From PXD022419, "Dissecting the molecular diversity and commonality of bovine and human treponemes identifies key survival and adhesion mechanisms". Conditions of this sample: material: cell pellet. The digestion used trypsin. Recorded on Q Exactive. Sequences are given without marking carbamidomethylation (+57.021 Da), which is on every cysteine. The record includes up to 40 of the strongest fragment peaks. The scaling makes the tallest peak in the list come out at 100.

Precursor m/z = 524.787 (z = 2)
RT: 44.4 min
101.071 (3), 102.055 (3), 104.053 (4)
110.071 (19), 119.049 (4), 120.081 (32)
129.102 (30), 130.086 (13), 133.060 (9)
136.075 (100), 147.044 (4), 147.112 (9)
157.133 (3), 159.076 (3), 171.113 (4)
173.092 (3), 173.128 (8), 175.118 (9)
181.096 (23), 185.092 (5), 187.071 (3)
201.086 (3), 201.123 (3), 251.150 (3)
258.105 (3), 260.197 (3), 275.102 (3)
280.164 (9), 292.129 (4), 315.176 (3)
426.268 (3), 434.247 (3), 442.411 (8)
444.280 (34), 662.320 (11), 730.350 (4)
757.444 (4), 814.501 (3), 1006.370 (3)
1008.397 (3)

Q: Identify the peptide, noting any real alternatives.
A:
1) YQEALPSLK | high

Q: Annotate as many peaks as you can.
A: 101.07: imm(Q) | 102.06: imm(E) | 129.10: y1-H2O+ | 130.09: y1-NH3+ | 136.08: imm(Y) | 147.11: y1+ | 173.09: int. EA-CO | 173.13: int. SL-CO | 185.09: int. PS | 201.09: int. EA | 201.12: int. SL | 260.20: y2+ | 275.10: b2-NH3+ | 292.13: b2+ | 426.27: y4-H2O+ | 434.25: y8-H2O++ | 444.28: y4+ | 757.44: y7+

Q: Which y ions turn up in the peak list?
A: y1, y2, y4 and y7.

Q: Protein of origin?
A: Restriction endonuclease type IV Mrr domain-containing protein (HMPREF9195_00396, A0AA87TFM8, Treponema medium), residues 179 to 187.

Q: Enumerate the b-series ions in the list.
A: b2.

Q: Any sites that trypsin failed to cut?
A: Zero.